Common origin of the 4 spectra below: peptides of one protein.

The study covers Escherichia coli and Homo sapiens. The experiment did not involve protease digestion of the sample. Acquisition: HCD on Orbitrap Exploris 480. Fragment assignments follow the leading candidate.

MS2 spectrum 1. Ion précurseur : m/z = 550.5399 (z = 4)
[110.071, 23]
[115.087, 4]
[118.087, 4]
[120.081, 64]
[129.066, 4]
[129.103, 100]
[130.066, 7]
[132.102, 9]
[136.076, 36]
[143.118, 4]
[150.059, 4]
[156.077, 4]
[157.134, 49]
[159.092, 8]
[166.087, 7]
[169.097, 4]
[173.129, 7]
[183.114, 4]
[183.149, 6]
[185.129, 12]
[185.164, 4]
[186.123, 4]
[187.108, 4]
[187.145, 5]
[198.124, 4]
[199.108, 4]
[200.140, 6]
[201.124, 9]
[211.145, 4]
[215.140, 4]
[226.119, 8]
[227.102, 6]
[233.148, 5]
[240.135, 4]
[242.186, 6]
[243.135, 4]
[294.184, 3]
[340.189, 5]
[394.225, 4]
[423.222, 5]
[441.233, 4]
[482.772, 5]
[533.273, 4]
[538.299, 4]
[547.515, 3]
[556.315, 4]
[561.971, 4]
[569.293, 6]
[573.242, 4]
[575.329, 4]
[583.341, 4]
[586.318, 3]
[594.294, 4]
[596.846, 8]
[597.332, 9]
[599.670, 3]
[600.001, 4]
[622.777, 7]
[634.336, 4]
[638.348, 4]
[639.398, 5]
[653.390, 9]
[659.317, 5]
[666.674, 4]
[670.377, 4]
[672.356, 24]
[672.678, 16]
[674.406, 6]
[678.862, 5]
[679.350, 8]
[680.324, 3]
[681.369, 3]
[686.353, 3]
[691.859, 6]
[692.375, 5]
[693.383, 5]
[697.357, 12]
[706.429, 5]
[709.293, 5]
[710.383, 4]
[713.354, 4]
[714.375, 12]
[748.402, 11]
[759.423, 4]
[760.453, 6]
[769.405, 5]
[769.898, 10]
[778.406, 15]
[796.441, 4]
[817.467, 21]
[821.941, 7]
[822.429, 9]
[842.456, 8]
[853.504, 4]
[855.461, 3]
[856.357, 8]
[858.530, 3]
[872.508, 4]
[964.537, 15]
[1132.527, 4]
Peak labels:
m/z 118.09: y1
m/z 120.08: immonium F
m/z 136.08: immonium Y
m/z 157.13: a2
m/z 185.13: b2
m/z 482.77: y9^2+
m/z 561.97: y15^3+
m/z 575.33: y5
m/z 597.33: y11^2+
m/z 599.67: y16^3+
m/z 600.00: y16^3+ isotope
m/z 672.36: y18^3+
m/z 678.86: y12^2+
m/z 714.38: y13^2+
m/z 760.45: y7
m/z 769.41: y14-H2O^2+
m/z 769.90: y14-NH3^2+
m/z 778.41: y14^2+
m/z 817.47: y8
m/z 842.46: y15^2+
m/z 964.54: y9
Leading candidate: ALCDIKQAYTQFGGKRPFGV
Est. probability: 99%
Another precursor seems to contribute: PELTQQVFDAKNMM/3 at m/z 551.27, with y1 150.06, b2 227.10, b3 340.19, b4 441.23, b5 569.29, b6 697.36

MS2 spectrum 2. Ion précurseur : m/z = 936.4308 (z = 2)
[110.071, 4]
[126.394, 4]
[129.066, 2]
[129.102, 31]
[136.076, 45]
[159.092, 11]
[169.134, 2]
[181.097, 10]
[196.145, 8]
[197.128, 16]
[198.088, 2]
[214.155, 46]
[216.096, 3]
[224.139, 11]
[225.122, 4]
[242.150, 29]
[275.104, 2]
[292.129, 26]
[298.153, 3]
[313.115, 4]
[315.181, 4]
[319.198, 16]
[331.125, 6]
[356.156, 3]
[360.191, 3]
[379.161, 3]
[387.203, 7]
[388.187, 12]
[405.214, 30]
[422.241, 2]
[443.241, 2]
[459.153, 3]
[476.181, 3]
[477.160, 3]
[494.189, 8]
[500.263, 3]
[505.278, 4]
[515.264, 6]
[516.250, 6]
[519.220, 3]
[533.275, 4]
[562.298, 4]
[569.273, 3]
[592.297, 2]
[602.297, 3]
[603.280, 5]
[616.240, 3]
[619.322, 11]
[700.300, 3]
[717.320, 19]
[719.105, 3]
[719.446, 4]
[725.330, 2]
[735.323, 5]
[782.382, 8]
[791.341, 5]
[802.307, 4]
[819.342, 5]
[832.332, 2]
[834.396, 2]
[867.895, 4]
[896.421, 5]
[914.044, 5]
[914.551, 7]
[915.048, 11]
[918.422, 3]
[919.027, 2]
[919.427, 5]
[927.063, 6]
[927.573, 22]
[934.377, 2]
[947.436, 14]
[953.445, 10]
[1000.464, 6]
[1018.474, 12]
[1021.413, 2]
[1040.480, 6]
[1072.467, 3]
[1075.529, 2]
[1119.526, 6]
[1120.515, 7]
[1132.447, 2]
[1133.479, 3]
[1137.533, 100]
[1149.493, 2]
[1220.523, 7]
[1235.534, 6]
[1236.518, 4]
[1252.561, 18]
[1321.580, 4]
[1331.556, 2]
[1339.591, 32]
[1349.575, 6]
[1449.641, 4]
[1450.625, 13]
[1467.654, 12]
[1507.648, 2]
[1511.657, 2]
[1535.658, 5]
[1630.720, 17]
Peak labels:
m/z 136.08: immonium Y
m/z 159.09: immonium W
m/z 214.16: a2
m/z 224.14: b2-H2O
m/z 225.12: b2-NH3
m/z 242.15: b2
m/z 292.13: int. YQ
m/z 313.12: int. QSD-H2O
m/z 315.18: int. WK
m/z 319.20: y3
m/z 331.13: int. QSD
m/z 356.16: int. PSGN
m/z 379.16: int. YQS
m/z 387.20: b3-H2O
m/z 388.19: b3-NH3
m/z 405.21: b3
m/z 443.24: int. GWKA
m/z 494.19: int. YQSD
m/z 505.28: y4
m/z 515.26: b4-H2O
m/z 516.25: b4-NH3
m/z 519.22: int. PSGNY
m/z 533.28: b4
m/z 562.30: y5
m/z 569.27: y11^2+
m/z 602.30: b5-H2O
m/z 603.28: b5-NH3
m/z 619.32: y6
m/z 717.32: b6-H2O
m/z 725.33: y14-H2O^2+
m/z 735.32: b6
m/z 782.38: y7
m/z 867.90: b16-H2O^2+
m/z 896.42: y8
m/z 919.43: b8
m/z 953.45: y9
m/z 1040.48: y10
m/z 1072.47: b10-H2O
m/z 1119.53: y11-H2O
m/z 1120.52: y11-NH3
m/z 1137.53: y11
m/z 1235.53: b11-H2O
m/z 1236.52: b11-NH3
m/z 1252.56: y12
m/z 1321.58: y13-H2O
m/z 1339.59: y13
m/z 1349.58: b13-H2O
m/z 1449.64: y14-H2O
m/z 1450.63: y14-NH3
m/z 1467.65: y14
m/z 1535.66: b14-H2O
m/z 1630.72: y15
Leading candidate: QLYQSDPSGNYGGWKAT
Est. probability: 99%

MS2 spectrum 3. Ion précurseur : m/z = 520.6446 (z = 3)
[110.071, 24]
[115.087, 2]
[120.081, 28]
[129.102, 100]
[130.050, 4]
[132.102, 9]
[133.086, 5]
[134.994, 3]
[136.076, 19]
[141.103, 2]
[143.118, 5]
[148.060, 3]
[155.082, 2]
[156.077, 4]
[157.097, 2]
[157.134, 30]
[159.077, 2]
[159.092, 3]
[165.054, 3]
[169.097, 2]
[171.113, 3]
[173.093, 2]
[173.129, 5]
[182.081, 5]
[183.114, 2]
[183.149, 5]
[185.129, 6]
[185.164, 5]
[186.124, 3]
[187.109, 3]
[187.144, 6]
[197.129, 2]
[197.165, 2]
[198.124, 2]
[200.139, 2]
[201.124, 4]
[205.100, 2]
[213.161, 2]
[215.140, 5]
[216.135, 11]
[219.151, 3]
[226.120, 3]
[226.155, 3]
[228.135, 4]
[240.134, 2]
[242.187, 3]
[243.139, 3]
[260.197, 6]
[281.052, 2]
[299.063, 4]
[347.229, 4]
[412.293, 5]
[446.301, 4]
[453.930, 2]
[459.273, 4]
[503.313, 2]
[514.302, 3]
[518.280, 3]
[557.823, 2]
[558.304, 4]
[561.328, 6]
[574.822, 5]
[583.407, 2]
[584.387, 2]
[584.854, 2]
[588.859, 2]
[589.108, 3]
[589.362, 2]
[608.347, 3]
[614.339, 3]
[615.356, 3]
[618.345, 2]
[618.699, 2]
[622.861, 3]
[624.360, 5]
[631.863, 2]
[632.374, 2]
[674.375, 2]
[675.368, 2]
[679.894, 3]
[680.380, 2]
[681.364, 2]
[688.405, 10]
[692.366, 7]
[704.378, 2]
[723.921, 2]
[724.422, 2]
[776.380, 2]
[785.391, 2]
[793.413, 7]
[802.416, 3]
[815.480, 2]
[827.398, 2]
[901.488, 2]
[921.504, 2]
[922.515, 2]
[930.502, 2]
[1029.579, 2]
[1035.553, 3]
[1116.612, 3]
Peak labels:
m/z 132.10: y1
m/z 157.13: a2
m/z 185.13: b2
m/z 215.14: y4-NH3^2+
m/z 242.19: y2-H2O
m/z 260.20: y2
m/z 347.23: y3
m/z 412.29: b4
m/z 446.30: y4
m/z 459.27: y12^3+
m/z 518.28: y9^2+
m/z 557.82: b10^2+
m/z 561.33: y5
m/z 574.82: y10^2+
m/z 615.36: y11-H2O^2+
m/z 624.36: y11^2+
m/z 679.89: y12-NH3^2+
m/z 688.41: y12^2+
m/z 692.37: y6
m/z 776.38: y7-NH3
m/z 793.41: y7
m/z 921.50: y8
m/z 922.52: y8 isotope
m/z 1035.55: y9
Leading candidate: AIKVLNKTMDVSKL
Est. probability: 99%

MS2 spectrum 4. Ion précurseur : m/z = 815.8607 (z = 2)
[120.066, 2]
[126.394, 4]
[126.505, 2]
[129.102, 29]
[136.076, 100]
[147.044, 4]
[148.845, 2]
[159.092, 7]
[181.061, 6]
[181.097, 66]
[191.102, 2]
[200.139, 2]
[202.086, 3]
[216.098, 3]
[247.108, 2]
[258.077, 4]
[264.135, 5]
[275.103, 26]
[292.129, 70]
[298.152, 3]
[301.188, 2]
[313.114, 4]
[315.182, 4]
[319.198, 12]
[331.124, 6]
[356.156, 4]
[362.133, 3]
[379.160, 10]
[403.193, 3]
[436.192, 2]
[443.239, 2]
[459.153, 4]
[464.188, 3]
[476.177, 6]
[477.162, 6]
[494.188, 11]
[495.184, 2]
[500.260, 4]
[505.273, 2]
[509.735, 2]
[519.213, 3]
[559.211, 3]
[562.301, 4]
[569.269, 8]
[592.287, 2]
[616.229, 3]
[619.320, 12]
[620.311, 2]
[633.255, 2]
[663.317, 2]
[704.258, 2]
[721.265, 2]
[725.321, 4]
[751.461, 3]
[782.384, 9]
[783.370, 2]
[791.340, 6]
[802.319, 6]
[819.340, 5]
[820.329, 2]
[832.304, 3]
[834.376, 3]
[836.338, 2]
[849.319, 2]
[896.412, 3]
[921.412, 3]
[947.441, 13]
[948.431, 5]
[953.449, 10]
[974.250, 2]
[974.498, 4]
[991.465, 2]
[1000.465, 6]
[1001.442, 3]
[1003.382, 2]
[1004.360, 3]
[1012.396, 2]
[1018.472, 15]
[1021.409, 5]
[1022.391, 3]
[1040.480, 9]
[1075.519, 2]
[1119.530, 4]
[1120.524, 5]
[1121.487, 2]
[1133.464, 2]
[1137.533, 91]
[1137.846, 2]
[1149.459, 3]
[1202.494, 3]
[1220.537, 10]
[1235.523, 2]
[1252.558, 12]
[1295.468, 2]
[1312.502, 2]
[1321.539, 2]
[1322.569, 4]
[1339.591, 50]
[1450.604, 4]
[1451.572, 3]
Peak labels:
m/z 120.07: y1
m/z 136.08: immonium Y
m/z 159.09: immonium W
m/z 191.10: y2
m/z 200.14: int. KA
m/z 216.10: int. QS
m/z 264.14: a2
m/z 275.10: b2-NH3
m/z 292.13: b2
m/z 301.19: y3-H2O
m/z 313.11: int. QSD-H2O
m/z 315.18: int. WK
m/z 319.20: y3
m/z 331.12: int. QSD
m/z 356.16: int. PSGN
m/z 362.13: b3-NH3
m/z 379.16: b3
m/z 443.24: int. GWKA
m/z 476.18: b4-H2O
m/z 477.16: b4-NH3
m/z 494.19: b4
m/z 505.27: y4
m/z 562.30: y5
m/z 569.27: y11^2+
m/z 619.32: y6
m/z 725.32: y14-H2O^2+
m/z 782.38: y7
m/z 832.30: b8-NH3
m/z 953.45: y9
m/z 1012.40: b9
m/z 1040.48: y10
m/z 1119.53: y11-H2O
m/z 1120.52: y11-H2O isotope
m/z 1137.53: y11
m/z 1235.52: y12-NH3
m/z 1252.56: y12
m/z 1322.57: y13-NH3
m/z 1339.59: y13
Leading candidate: YQSDPSGNYGGWKAT
Est. probability: 99%

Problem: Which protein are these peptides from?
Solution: Proteasome subunit alpha type-4 (PSMA4, P25789, Homo sapiens).

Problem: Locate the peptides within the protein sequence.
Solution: ALCDIKQAYTQFGGKRPFGV (113-132), QLYQSDPSGNYGGWKAT (146-162), YQSDPSGNYGGWKAT (148-162), AIKVLNKTMDVSKL (193-206).

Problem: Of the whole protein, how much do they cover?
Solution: Residue count: 51 covered of 261 total (20%).